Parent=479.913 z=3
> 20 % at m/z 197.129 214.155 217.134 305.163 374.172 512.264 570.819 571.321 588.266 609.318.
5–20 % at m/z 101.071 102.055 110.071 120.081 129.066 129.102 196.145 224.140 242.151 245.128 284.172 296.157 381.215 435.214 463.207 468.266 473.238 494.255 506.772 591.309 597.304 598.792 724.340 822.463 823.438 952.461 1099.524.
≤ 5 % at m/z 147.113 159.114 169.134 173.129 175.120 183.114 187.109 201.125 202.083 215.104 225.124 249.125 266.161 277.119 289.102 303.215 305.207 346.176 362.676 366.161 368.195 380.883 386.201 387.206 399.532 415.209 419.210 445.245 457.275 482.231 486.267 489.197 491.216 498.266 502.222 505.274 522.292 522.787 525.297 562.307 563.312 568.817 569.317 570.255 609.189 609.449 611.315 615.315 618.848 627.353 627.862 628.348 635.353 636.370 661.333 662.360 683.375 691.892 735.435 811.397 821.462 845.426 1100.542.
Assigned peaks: [(147.11, "y(1)"), (284.17, "y(2)"), (415.21, "y(3)"), (512.26, "y(4)"), (609.32, "y(5)"), (305.16, "y(5)++"), (724.34, "y(6)"), (362.68, "y(6)++"), (952.46, "y(8)"), (1099.52, "y(9)"), (598.79, "y(10)++"), (399.53, "y(10)+++"), (242.15, "b(2)"), (486.27, "b(4)"), (615.32, "b(5)"), (129.10, "y(1)-H2O"), (266.16, "y(2)-H2O"), (494.26, "y(4)-H2O"), (224.14, "b(2)-H2O"), (225.12, "b(2)-NH3"), (468.27, "b(4)-H2O"), (597.30, "b(5)-H2O"), (811.40, "b(7)-H2O"), (101.07, "a(1)"), (214.16, "a(2)"), (187.11, "internal VD-CO"), (215.10, "internal VD"), (217.13, "internal PF-CO"), (245.13, "internal PF"), (249.13, "internal FE-CO"), (277.12, "internal FE"), (366.16, "internal PMH"), (374.17, "internal PFE"), (473.24, "internal PFEV"), (491.22, "internal FEVD"), (588.27, "internal PFEVD"), (102.06, "E immonium"), (110.07, "H immonium"), (120.08, "F immonium")]
Interpretation: QIPFEVDPPMHK
ID confidence: secure, 99%
Modifications: none; Monoisotopic mass: 1436.7122 Da; Share of listed intensity explained: 62%; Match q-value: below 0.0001; Protein's organism: Cellulophaga lytica

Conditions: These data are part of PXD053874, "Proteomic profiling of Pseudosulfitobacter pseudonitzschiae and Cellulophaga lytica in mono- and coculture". Species listed for the study: Cellulophaga lytica and Pseudosulfitobacter pseudonitzschiae. The sample: material: cells from agar colonies; medium: RMAR agar (1.2% agar). Proteins were digested with trypsin. Precursors were fragmented using HCD; instrument: Orbitrap Exploris 480.